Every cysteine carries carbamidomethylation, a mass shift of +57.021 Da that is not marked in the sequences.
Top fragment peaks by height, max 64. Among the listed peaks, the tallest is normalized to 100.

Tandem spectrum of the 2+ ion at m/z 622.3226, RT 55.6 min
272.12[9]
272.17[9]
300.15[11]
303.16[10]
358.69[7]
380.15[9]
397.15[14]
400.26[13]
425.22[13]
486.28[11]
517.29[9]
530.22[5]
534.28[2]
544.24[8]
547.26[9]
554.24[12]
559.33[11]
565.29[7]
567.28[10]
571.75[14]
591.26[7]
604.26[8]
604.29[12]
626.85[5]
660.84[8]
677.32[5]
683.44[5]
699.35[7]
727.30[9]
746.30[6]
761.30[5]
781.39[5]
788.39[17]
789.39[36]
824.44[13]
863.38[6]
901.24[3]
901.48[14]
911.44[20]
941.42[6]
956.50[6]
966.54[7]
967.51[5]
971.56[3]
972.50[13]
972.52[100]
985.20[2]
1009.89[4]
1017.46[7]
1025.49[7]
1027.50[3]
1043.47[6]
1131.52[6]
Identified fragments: b3 at 272.12 | int AID at 300.15 | y5 at 559.33 | y7 at 788.39 | y8 at 901.48 | y9 at 972.52
Candidates, best first:
1. DGVAIDNPAMLK [0.90]
Theoretical neutral mass: 1242.6278 Da; Precursor mass error: +2.3 ppm; Intensity explained: 29%; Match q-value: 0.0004; Species: Flavobacterium johnsoniae; Precursor neutral mass: 1242.631 Da; Stretches of unproven order: D1-V3, D6-N7, P8-K12

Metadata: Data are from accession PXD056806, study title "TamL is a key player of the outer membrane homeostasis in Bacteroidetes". The analysed material came from Flavobacterium johnsoniae. Sample conditions: medium: CYE medium. Digestion protease: trypsin. The experiment used timsTOF Pro as its mass spectrometer.